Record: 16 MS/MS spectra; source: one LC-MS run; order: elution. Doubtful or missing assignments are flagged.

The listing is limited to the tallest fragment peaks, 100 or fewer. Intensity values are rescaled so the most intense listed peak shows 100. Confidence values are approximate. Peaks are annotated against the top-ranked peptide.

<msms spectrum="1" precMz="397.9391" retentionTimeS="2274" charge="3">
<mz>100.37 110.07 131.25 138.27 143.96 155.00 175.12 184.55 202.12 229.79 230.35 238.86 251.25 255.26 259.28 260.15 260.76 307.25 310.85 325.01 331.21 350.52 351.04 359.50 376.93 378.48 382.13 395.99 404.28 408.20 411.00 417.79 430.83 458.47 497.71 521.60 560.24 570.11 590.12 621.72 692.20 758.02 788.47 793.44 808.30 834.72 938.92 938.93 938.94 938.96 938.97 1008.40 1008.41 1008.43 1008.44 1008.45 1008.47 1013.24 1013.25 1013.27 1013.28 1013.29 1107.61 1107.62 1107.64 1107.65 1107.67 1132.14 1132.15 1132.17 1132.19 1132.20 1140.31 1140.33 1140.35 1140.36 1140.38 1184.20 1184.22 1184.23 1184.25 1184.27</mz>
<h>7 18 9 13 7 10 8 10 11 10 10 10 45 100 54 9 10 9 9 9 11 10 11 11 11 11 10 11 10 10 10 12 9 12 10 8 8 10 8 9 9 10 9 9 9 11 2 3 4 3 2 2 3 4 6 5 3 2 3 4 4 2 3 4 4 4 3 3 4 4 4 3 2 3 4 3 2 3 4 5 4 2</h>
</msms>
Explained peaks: nothing assigned
Best match: unassigned

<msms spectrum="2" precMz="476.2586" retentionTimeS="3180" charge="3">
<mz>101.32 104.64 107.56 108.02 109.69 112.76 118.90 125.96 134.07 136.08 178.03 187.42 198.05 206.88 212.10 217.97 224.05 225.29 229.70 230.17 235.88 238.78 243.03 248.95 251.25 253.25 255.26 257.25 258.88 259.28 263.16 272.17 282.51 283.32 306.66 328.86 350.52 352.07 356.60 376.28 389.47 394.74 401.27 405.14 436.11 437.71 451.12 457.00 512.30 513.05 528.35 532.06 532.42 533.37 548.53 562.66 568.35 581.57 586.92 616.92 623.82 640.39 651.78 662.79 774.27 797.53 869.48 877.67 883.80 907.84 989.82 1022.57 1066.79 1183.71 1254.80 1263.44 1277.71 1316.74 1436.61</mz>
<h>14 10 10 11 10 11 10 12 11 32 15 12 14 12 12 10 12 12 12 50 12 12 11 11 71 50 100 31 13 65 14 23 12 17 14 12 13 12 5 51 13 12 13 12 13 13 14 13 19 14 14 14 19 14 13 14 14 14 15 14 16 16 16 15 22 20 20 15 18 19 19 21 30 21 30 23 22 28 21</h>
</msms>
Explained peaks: nothing assigned
Best match: no peptide assigned

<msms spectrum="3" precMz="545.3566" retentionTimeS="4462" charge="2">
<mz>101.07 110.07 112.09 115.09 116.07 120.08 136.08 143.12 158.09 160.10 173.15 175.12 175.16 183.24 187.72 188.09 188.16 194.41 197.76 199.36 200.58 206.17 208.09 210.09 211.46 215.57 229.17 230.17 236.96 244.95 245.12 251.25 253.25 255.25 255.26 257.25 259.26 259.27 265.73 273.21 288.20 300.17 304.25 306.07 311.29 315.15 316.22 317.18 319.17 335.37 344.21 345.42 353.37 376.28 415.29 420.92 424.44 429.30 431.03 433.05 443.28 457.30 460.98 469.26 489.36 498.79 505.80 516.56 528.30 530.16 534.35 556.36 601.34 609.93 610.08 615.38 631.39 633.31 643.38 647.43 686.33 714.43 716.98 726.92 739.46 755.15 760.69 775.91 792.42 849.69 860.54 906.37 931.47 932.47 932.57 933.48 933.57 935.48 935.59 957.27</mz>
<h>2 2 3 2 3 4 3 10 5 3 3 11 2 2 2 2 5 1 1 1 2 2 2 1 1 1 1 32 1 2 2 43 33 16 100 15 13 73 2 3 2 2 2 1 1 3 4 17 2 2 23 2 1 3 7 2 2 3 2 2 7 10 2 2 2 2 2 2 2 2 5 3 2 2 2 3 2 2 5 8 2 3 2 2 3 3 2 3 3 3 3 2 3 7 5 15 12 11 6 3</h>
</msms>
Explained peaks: nothing assigned
Best match: unidentified

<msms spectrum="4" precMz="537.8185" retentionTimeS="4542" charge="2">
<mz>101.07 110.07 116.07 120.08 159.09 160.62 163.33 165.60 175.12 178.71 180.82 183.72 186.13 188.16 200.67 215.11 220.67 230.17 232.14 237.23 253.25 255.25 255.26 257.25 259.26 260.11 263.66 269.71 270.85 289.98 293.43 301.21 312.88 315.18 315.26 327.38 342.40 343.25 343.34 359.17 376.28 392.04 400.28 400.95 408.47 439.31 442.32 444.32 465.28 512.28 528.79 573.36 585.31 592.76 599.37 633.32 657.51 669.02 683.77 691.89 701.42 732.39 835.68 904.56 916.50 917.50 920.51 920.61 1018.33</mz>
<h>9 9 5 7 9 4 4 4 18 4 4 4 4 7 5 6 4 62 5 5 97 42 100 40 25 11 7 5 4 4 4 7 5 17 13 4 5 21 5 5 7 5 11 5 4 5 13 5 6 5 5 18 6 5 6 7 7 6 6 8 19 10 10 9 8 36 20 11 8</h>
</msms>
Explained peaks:
* 175.12 = y1
* 232.14 = y2
* 633.32 = y6
* 732.39 = y7
* 343.25 = b1
* 442.32 = b2
* 573.36 = b3
* 701.42 = b4
* 215.11 = y2-NH3
* 315.26 = a1
* 101.07 = imm(Q)
* 230.17 = cleaved tag
Best match: (tmt)-LVMQAAGR
Reliability: 0.80

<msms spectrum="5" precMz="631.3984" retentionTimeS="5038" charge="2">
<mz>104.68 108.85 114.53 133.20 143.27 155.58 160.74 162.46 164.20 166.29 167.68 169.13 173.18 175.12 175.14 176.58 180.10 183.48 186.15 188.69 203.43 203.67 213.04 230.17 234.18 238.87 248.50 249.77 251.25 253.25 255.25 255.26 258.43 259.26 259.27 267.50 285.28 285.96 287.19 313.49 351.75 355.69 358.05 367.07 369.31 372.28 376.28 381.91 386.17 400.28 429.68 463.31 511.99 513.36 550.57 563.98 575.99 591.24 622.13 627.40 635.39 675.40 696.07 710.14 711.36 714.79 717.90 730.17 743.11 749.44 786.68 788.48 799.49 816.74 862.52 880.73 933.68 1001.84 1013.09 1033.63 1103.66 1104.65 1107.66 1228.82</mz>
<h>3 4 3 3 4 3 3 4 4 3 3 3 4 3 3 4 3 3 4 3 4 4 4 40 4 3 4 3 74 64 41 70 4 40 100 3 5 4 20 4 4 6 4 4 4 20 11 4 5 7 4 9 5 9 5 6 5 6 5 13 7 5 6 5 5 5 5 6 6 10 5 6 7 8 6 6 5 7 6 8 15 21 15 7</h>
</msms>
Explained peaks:
* 376.28 = y1
* 463.31 = y2
* 635.39 = y4
* 749.44 = y5
* 862.52 = y6
* 287.19 = b1
* 400.28 = b2
* 513.36 = b3
* 627.40 = b4
* 799.49 = b6
* 372.28 = a2
* 230.17 = cleaved tag
Best match: (tmt)-GILNTASK(tmt)
Reliability: 0.80

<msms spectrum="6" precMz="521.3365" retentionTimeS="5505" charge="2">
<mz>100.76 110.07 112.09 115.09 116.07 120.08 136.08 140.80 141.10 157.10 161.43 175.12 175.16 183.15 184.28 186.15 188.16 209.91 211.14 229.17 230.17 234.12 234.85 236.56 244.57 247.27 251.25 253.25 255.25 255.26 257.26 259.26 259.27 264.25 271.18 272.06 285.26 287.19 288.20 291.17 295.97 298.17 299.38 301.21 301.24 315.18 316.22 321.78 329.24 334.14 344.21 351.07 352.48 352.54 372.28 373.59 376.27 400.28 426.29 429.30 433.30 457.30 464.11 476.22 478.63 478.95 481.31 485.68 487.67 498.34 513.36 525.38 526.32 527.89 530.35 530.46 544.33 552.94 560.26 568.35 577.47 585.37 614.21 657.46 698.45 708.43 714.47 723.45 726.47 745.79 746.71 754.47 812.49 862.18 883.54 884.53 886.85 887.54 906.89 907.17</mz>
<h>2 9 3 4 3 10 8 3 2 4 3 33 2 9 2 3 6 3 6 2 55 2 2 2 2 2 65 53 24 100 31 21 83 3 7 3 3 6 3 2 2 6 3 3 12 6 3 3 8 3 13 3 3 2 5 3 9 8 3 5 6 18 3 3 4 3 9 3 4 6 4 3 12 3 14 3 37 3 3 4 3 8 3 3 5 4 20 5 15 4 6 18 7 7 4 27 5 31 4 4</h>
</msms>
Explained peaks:
* 175.12 = y1
* 288.20 = y2
* 498.34 = y4
* 585.37 = y5
* 698.45 = y6
* 344.21 = b1
* 457.30 = b2
* 544.33 = b3
* 754.47 = b5
* 271.18 = y2-NH3
* 481.31 = y4-NH3
* 568.35 = y5-NH3
* 526.32 = b3-H2O
* 316.22 = a1
* 429.30 = a2
* 726.47 = a5
* 112.09 = imm(R-NH3)
* 230.17 = cleaved tag
Best match: (tmt)-NISPLIR
Reliability: 0.55

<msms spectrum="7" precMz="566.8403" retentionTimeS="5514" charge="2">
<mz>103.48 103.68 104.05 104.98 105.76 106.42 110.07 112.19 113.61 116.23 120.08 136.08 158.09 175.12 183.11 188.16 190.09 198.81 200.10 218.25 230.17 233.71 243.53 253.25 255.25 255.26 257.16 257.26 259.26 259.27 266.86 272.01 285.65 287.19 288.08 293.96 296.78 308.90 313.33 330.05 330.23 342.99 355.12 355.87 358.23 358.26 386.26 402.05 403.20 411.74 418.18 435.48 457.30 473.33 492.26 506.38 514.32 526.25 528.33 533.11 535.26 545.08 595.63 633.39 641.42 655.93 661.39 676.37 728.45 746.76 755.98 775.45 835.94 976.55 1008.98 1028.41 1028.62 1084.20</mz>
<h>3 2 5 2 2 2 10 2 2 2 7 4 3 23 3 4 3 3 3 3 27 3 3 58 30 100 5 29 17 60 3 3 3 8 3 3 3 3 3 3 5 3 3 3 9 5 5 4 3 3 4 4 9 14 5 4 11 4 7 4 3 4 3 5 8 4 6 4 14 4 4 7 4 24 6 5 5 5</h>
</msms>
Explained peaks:
* 175.12 = y1
* 492.26 = y4
* 676.37 = y6
* 775.45 = y7
* 358.23 = b1
* 457.30 = b2
* 528.33 = b3
* 641.42 = b4
* 728.45 = b5
* 158.09 = y1-NH3
* 257.16 = y2-NH3
* 330.23 = a1
* 104.05 = imm(M)
* 230.17 = cleaved tag
Best match: (tmt)-QVALSMVR
Reliability: 0.75

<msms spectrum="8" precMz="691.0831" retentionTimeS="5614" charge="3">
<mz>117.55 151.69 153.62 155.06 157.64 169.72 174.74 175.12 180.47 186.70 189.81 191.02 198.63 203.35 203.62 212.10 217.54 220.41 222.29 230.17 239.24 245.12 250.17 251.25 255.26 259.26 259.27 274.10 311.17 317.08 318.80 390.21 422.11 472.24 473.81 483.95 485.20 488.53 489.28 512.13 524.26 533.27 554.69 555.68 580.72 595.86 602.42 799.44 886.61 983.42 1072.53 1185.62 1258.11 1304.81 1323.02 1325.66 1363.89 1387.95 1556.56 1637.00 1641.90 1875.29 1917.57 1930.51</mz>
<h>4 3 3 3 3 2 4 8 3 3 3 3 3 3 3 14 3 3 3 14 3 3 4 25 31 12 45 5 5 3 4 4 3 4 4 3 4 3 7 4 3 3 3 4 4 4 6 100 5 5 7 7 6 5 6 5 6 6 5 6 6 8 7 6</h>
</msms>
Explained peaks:
* 175.12 = y1
* 390.21 = y3
* 489.28 = y4
* 799.44 = y7
* 1072.53 = y10
* 1185.62 = y11
* 886.61 = b4
* 245.12 = y2-NH3
* 472.24 = y4-NH3
* 274.10 = internal-SAD
* 311.17 = internal-PNV
* 230.17 = cleaved tag
Best match: (tmt)-K(tmt)TVVLSADPNVVQSR
Reliability: 0.85
Calculated mass: 2070.2203 Da | Matched intensity: 35% | Bonds covered: 6 of 14

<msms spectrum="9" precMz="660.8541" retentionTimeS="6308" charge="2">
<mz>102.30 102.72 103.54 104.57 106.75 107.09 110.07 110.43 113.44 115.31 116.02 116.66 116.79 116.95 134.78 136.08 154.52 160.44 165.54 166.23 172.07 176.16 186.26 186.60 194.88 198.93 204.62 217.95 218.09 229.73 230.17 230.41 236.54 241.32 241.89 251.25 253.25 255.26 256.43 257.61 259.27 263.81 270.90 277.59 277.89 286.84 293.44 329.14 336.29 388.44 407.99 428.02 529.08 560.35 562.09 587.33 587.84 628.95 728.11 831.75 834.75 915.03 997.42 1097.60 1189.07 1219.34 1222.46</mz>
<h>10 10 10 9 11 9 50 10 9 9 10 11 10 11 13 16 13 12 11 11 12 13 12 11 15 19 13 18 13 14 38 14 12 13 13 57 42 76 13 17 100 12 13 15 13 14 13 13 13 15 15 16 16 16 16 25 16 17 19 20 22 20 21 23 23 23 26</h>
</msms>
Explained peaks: nothing assigned
Best match: no confident match

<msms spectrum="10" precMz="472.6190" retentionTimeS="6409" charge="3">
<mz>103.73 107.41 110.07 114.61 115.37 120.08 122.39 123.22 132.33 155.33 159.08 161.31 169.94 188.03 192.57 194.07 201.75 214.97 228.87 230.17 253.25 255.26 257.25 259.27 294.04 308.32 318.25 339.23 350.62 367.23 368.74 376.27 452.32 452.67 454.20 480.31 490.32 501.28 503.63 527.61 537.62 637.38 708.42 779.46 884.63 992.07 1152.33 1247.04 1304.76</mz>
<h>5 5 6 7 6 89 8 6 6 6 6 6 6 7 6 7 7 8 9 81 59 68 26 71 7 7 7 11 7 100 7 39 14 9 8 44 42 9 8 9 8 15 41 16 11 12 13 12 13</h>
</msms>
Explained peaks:
* 376.27 = y1
* 490.32 = y2
* 637.38 = y3
* 367.23 = b1
* 480.31 = b2
* 708.42 = b4
* 779.46 = b5
* 339.23 = a1
* 452.32 = a2
* 110.07 = imm(H)
* 120.08 = imm(F)
* 230.17 = cleaved tag
Best match: (tmt)-HLLDAFNK(tmt)
Reliability: 0.90
Calculated mass: 1414.8338 Da | Matched intensity: 51% | Bonds covered: 6 of 7

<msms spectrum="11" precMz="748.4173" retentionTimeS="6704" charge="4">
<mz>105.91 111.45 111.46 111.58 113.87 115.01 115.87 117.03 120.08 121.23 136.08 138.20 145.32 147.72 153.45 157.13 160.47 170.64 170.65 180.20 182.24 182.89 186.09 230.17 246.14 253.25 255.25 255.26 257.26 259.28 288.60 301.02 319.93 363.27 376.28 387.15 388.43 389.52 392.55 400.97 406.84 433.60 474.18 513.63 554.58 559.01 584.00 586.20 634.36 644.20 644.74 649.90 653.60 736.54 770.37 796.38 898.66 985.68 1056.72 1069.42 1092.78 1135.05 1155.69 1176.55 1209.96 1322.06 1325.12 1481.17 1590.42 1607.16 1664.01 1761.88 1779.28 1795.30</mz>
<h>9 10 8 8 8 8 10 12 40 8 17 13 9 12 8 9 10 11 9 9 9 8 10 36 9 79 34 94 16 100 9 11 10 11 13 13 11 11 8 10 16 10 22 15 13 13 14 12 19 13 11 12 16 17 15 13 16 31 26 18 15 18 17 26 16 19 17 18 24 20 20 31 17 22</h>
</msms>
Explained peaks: nothing assigned
Best match: unknown

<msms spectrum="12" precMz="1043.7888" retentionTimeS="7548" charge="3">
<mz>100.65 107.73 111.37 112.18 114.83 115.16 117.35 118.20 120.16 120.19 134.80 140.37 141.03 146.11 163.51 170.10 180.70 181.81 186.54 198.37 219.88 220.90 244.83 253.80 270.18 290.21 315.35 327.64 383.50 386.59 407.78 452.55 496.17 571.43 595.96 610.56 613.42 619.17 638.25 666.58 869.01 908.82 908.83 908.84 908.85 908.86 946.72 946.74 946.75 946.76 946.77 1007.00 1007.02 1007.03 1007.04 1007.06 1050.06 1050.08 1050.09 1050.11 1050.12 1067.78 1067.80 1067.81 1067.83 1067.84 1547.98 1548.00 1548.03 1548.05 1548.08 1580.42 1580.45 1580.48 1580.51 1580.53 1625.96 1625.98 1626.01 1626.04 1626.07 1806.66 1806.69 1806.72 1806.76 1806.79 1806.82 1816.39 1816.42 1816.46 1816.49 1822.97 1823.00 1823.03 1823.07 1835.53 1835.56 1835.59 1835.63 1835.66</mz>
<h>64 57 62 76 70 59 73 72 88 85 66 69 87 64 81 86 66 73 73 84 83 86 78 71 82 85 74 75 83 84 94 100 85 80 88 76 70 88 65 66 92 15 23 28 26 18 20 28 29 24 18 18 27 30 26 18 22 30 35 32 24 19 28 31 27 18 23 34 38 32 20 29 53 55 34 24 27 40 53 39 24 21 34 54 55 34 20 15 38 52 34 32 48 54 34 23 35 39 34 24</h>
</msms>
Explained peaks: nothing assigned
Best match: unassigned

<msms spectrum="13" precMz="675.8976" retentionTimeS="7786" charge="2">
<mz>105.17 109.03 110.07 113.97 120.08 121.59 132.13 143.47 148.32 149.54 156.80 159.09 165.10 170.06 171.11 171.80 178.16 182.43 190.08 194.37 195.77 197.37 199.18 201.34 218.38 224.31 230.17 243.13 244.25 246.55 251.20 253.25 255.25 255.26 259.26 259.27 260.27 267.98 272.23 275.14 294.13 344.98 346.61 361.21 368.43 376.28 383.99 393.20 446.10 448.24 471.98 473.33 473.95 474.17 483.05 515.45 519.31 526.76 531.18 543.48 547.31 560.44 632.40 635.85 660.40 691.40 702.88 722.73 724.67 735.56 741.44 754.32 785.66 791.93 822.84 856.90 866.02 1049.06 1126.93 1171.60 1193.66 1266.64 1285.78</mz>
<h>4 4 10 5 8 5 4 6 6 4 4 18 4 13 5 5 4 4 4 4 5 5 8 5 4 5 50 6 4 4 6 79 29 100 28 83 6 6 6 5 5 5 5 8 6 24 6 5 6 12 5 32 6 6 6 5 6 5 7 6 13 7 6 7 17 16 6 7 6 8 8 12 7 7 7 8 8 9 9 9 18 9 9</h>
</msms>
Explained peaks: nothing assigned
Best match: no reliable match

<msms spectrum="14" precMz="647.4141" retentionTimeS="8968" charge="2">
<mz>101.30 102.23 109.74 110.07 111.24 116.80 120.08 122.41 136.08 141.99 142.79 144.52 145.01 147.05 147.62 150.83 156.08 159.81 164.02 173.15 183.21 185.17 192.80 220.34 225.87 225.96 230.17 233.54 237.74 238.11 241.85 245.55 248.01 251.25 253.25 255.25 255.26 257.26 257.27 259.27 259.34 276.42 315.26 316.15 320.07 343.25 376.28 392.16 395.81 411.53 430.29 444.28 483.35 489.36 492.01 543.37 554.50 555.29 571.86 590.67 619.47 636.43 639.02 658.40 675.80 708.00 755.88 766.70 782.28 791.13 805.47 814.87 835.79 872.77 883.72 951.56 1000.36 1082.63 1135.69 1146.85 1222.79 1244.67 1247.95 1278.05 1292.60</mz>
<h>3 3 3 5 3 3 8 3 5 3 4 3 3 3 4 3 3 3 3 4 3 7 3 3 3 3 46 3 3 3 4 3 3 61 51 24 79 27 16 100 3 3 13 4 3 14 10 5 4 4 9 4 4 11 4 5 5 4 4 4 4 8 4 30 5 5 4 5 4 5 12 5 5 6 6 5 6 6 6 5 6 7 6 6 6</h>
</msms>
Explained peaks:
* 376.28 = y1
* 489.36 = y2
* 636.43 = y3
* 951.56 = y6
* 343.25 = b1
* 430.29 = b2
* 543.37 = b3
* 658.40 = b4
* 805.47 = b5
* 315.26 = a1
* 120.08 = imm(F)
* 230.17 = cleaved tag
Best match: (tmt)-ISLDFIK(tmt)
Reliability: 0.60

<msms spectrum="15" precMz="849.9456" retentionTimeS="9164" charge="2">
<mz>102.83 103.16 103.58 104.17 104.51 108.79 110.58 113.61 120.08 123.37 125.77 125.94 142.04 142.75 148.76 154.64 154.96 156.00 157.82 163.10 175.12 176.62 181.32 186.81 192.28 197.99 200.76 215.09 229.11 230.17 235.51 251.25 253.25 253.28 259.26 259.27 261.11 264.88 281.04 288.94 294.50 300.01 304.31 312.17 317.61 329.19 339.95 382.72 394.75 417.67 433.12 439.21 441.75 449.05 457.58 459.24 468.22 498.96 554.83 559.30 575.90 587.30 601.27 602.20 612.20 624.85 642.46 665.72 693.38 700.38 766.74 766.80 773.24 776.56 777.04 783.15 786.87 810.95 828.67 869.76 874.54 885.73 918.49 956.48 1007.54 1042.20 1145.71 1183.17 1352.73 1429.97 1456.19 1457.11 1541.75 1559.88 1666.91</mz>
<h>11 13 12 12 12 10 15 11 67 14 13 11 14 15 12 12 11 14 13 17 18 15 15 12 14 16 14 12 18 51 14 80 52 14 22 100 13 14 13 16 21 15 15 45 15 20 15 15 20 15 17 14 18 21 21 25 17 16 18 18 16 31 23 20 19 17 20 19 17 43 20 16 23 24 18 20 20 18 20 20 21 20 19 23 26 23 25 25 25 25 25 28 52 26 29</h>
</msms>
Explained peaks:
* 175.12 = y1
* 329.19 = y3
* 459.24 = b2
* 587.30 = b3
* 700.38 = b4
* 918.49 = b6
* 312.17 = y3-NH3
* 559.30 = a3
* 120.08 = imm(F)
* 230.17 = cleaved tag
Best match: (tmt)-NDQIFAFGFTPGR
Reliability: 0.65

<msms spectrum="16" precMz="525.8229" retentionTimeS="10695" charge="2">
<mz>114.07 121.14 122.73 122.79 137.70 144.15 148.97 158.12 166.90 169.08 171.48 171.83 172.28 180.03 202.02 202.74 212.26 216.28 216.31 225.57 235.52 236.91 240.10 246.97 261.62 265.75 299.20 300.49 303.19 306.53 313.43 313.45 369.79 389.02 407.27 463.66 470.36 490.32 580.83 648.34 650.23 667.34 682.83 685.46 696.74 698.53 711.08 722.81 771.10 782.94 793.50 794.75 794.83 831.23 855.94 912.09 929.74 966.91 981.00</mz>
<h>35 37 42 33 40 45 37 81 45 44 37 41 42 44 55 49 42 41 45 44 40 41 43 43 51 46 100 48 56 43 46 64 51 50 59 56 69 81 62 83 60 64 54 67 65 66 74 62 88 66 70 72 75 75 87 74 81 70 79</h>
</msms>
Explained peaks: nothing assigned
Best match: unidentified

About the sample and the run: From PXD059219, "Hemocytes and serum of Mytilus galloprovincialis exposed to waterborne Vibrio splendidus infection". The sample originates from Mytilus galloprovincialis. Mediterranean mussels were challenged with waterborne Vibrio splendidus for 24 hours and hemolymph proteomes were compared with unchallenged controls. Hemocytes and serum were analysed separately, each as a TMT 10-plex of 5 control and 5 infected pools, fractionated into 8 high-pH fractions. Experimental condition: run type: fraction series; material: hemocytes; tmt mix: 5 control and 5 Vibrio splendidus infected pools; fraction: high pH fraction 7. The protease here was trypsin. Recorded on LTQ Orbitrap Elite.